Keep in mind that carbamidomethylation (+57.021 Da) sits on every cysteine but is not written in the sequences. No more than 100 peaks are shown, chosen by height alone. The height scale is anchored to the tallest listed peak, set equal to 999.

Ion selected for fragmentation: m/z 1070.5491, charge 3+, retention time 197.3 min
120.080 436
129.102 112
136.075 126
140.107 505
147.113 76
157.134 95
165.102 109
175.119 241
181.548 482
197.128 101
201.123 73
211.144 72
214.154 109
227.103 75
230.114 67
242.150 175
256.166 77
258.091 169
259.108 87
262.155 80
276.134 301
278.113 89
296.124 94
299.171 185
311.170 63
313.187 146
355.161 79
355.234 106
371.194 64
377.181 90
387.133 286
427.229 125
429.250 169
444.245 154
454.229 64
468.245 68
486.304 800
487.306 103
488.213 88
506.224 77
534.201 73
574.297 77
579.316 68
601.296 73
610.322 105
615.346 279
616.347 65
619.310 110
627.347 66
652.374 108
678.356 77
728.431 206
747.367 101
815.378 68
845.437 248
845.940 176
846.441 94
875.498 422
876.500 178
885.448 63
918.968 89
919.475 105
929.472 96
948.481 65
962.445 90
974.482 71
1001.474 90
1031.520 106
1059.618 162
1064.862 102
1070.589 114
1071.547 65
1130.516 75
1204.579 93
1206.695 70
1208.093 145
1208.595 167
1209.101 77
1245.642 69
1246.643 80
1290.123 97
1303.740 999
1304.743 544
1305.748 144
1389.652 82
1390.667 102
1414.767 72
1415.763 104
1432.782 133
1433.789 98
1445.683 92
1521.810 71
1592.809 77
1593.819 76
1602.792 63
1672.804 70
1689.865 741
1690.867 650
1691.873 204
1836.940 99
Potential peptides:
  FQTEIQTVNK[Propionyl]QFPCEPFK[Propionyl]FLEPTLR - fairly confident, 90%
Elemental formula: C149H225N35O42S
Bonds covered: 18 of 24
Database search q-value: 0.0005
Order taken from the database: F1-Q2, T7-K10, P22-L24
Ions assigned: 175.119 y1+ | 486.304 y4+ | 615.346 y5+ | 728.431 y6+ | 875.498 y7+ | 1059.618 y8+ | 1206.695 y9+ | 1303.740 y10+ | 652.374 y10++ | 1432.782 y11+ | 1592.809 y12+ | 1689.865 y13+ | 845.437 y13++ | 1836.940 y14+ | 918.968 y14++ | 276.134 b2+ | 377.181 b3+ | 506.224 b4+ | 619.310 b5+ | 747.367 b6+ | 1245.642 b10+ | 299.171 y5-H2O++ | 429.250 y7-H2O++ | 1414.767 y11-H2O+ | 1415.763 y11-NH3+ | 974.482 y15-NH3++ | 259.108 b2-NH3+ | 488.213 b4-H2O+ | 601.296 b5-H2O+ | 929.472 b8-H2O+ | 678.356 b11-H2O++ | 201.123 int. TV | 214.154 int. IQ-CO | 227.103 int. EP | 230.114 int. QT | 242.150 int. IQ | 258.091 int. PC | 313.187 int. K[Propionyl]Q | 371.194 int. EIQ | 387.133 int. PCE | 427.229 int. NK[Propionyl]Q | 534.201 int. FPCE | 574.297 int. NK[Propionyl]QF | 815.378 int. PCEPFK[Propionyl] | 120.080 imm. F | 487.306 y4+ isotope | 616.347 y5+ isotope | 845.940 y13++ isotope | 846.441 y13++ 2nd isotope | 876.500 y7+ isotope | 919.475 y14++ isotope | 1246.643 b10+ isotope | 1304.743 y10+ isotope | 1305.748 y10+ 2nd isotope | 1433.789 y11+ isotope | 1593.819 y12+ isotope | 1690.867 y13+ isotope | 1691.873 y13+ 2nd isotope

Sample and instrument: Species in the dataset: Escherichia coli and Homo sapiens. The sample: strain: A549; material: cells; treatment: 4% formaldehyde fixation; dose: 1 mM labeling reagent; time: 30 min labeling; medium: Ham's F-12K with 10% FBS. Protease used: trypsin. Mass spectrometer: Orbitrap Eclipse. Fragmentation method: HCD.